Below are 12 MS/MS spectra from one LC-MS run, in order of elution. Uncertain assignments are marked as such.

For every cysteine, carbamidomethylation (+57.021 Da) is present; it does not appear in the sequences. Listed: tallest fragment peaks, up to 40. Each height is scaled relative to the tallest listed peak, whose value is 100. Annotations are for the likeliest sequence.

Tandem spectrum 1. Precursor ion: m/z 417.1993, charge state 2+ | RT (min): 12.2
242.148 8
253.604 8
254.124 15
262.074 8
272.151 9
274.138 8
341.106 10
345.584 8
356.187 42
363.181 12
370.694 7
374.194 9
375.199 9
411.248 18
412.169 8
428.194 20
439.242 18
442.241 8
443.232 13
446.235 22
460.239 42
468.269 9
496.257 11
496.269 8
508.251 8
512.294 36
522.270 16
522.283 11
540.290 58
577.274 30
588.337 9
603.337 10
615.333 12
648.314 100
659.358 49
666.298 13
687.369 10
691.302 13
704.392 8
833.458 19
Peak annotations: 375.20 [y3+]; 446.24 [y4+]; 577.27 [y5+]; 648.31 [y6+]
Leading candidate: GQAMAAER
Confidence: 98%

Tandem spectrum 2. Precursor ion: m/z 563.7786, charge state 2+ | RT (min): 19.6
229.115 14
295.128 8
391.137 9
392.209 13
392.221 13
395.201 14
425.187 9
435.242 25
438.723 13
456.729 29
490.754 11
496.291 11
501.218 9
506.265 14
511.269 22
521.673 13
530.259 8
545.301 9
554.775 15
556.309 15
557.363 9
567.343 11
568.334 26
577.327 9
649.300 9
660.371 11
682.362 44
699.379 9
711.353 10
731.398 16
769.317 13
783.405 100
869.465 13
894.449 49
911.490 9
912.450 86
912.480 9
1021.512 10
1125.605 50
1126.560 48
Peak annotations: no ion series assigned
Leading candidate: no reliable match

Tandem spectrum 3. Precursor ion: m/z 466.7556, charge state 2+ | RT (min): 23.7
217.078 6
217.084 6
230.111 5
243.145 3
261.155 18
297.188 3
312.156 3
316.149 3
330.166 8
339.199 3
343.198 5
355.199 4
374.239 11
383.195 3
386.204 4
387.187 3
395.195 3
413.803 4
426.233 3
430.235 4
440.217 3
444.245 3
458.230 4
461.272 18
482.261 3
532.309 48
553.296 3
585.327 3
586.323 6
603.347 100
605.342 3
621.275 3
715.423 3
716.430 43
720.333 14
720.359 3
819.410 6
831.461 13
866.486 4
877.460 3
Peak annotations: 217.08 [b2+]; 243.15 [y2-H2O+]; 261.16 [y2+]; 312.16 [b3-H2O+]; 330.17 [b3+]; 343.20 [internal-IAAS]; 374.24 [y3+]; 383.20 [b4-H2O+]; 386.20 [internal-ASLN]; 444.25 [y4-NH3+]; 461.27 [y4+]; 532.31 [y5+]; 586.32 [y6-NH3+]; 603.35 [y6+]; 716.43 [y7+]; 831.46 [y8+]
Leading candidate: TDIAASLNK
Confidence: 99%

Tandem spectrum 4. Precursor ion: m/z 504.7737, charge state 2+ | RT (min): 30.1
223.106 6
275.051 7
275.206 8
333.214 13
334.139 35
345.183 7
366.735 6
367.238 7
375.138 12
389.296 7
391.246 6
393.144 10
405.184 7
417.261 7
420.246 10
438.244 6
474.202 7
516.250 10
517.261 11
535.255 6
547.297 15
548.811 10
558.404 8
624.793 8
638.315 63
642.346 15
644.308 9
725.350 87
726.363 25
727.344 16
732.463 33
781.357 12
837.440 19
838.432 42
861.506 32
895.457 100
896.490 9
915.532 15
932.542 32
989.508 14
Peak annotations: 333.21 [y3+]; 393.14 [internal-SSMS]; 405.18 [internal-SMSV]; 420.25 [y4+]; 638.32 [y6+]; 725.35 [y7+]; 838.43 [y8+]; 895.46 [y9+]
Leading candidate: LGLSSMSVSK
Confidence: 99%

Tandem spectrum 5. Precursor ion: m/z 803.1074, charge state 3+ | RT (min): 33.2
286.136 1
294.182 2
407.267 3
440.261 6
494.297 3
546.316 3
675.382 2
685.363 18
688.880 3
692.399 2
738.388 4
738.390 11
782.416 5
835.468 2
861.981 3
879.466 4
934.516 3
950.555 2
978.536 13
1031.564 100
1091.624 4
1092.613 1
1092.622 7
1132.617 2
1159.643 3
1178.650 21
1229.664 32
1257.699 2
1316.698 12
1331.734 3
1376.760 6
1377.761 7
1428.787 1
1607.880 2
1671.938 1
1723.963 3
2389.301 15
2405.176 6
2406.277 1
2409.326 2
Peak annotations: 294.18 [internal-PPV]; 407.27 [internal-PPVI]; 440.26 [y4+]; 494.30 [internal-PPVIS]; 546.32 [b10++]; 685.36 [b6+]; 688.88 [b13++]; 738.39 [y7+]; 782.42 [b7+]; 835.47 [b16++]; 861.98 [y17++]; 879.47 [b8+]; 934.52 [y9+]; 978.54 [b9+]; 1031.56 [y10+]; 1091.62 [b10+]; 1132.62 [y11+]; 1178.65 [b11+]; 1229.66 [y12+]; 1257.70 [b12-H2O+]; 1316.70 [y13+]; 1376.76 [b13+]; 1377.76 [b13+ isotope]; 1607.88 [y16-H2O+]
Leading candidate: RVEQTAPPVISPTPPVPSNPPAR
Confidence: 99%

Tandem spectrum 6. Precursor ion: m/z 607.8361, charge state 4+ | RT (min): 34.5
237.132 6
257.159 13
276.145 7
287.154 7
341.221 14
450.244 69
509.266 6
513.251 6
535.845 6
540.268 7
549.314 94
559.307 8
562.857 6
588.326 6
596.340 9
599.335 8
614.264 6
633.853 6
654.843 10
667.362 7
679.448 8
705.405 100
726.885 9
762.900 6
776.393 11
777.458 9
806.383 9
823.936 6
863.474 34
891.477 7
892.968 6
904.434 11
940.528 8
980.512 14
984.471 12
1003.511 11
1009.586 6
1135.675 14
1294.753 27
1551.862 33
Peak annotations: 257.16 [internal-GAK]; 341.22 [b4+]; 450.24 [y3+]; 540.27 [internal-PLEAE]; 549.31 [y4+]; 679.45 [b7+]; 705.41 [y6+]; 726.89 [b14++]; 863.47 [y8+]; 940.53 [b19++]; 980.51 [y18++]
Leading candidate: VLGAKPLEAEKSDNLSAGVVFQR
Confidence: 90%

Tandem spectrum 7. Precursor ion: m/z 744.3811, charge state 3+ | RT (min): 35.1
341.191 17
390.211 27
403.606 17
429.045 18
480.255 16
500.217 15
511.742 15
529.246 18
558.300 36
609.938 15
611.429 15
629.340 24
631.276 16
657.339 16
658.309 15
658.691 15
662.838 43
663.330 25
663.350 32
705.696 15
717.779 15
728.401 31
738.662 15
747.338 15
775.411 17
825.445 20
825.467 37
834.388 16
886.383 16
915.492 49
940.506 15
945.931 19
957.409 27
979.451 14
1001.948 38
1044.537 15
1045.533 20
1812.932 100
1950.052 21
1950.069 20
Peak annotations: 390.21 [b8++]; 480.26 [b5+]; 500.22 [internal-PWTD]; 558.30 [y5+]; 629.34 [y6+]; 662.84 [y12++]; 728.40 [y7+]; 825.47 [y8+]
Leading candidate: AHGLTVEAQPWTDPVAPSQAR
Confidence: 90%

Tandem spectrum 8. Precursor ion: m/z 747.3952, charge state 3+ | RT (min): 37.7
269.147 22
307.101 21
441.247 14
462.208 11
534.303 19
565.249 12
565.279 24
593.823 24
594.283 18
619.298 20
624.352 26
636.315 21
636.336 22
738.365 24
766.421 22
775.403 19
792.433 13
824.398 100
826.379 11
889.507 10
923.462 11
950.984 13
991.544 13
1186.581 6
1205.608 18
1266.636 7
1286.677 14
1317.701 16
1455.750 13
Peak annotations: 565.28 [y5+]; 593.82 [b14-H2O++]; 619.30 [y6-NH3+]; 624.35 [b6+]; 636.32 [y6+]; 766.42 [b8+]; 824.40 [y8+]; 923.46 [y9+]
Leading candidate: DVSKPPAAPLGGGGLVSTAGDFAR
Confidence: 60%
Not ruled out: other 40%

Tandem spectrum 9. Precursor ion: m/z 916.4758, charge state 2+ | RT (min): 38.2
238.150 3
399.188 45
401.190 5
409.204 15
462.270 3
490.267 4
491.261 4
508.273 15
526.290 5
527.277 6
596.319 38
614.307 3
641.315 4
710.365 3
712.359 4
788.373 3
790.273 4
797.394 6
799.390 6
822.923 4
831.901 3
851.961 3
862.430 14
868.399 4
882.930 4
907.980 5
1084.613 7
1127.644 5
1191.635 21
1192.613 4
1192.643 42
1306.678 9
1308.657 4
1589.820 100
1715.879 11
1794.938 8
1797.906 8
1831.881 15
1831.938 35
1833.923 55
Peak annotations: 399.19 [internal-PSVD]; 409.20 [b4-H2O+]; 490.27 [y9-H2O++]; 508.27 [b5-H2O+]; 526.29 [b5+]; 596.32 [y11++]; 641.32 [b6+]; 712.36 [y6+]; 799.39 [y7+]; 851.96 [y16++]; 1191.64 [y11+]; 1306.68 [b13+]; 1589.82 [y15+]; 1831.94 [precursor+]
Leading candidate: ELPSVDPPVVSVSTSYR
Confidence: 90%

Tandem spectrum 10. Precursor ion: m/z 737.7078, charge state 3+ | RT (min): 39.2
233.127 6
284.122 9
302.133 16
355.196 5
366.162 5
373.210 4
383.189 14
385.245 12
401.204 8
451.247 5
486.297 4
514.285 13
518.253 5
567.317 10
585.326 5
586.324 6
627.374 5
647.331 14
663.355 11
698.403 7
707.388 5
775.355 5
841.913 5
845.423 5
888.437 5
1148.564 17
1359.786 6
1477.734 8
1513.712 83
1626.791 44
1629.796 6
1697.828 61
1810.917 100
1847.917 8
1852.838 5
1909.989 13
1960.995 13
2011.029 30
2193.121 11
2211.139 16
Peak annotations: 284.12 [b3-H2O+]; 302.13 [b3+]; 373.21 [a4+]; 383.19 [b4-H2O+]; 385.25 [internal-TVLA]; 401.20 [b4+]; 514.29 [b5+]; 518.25 [y4+]; 567.32 [b6-H2O+]; 585.33 [b6+]; 698.40 [b7+]; 775.36 [y7+]; 888.44 [y8+]; 1148.56 [y10+]; 1513.71 [y13+]; 1626.79 [y14+]; 1697.83 [y15+]; 1810.92 [y16+]; 1909.99 [y17+]; 2011.03 [y18+]
Leading candidate: AETVLALPMHPYLGAEDQQK
Confidence: 99%

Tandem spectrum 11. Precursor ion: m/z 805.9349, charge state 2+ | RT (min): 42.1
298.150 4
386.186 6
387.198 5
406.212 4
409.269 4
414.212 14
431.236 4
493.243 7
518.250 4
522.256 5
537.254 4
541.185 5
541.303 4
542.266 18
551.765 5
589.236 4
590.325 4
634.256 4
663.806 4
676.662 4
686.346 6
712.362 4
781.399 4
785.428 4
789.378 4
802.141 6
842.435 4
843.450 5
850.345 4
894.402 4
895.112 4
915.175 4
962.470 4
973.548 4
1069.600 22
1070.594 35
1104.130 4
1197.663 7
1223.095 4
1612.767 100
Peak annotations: 414.21 [b4+]; 518.25 [y4+]; 542.27 [b5+]; 590.33 [y10-H2O++]; 1069.60 [y9+]; 1197.66 [y10+]
Leading candidate: GVWAQPELVIEDVR
Confidence: 60%
Not ruled out: other 40%

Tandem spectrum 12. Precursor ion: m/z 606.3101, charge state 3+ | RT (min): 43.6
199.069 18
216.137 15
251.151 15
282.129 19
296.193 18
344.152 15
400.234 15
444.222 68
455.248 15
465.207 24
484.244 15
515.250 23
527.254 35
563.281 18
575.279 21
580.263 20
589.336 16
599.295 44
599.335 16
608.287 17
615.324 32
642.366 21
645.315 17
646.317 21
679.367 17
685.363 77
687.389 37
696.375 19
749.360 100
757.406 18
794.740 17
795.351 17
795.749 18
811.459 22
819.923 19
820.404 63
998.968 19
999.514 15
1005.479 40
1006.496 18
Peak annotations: 344.15 [y3-NH3+]; 444.22 [y4-CH4SO+]; 615.32 [b6+]; 645.32 [y12++]; 685.36 [y7-CH4SO+]; 749.36 [y7+]; 811.46 [b8+]; 820.40 [y8+]; 1006.50 [y9+]
Leading candidate: VISLDSPVWAGLAM(+15.99)EGR
Confidence: 90%

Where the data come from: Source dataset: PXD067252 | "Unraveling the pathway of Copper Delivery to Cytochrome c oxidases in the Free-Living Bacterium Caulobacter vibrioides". The sample is from Caulobacter vibrioides NA1000. The sample: strain: NA1000; material: whole cells. Cleavage enzyme: trypsin. What were the spectra measured on? timsTOF Pro.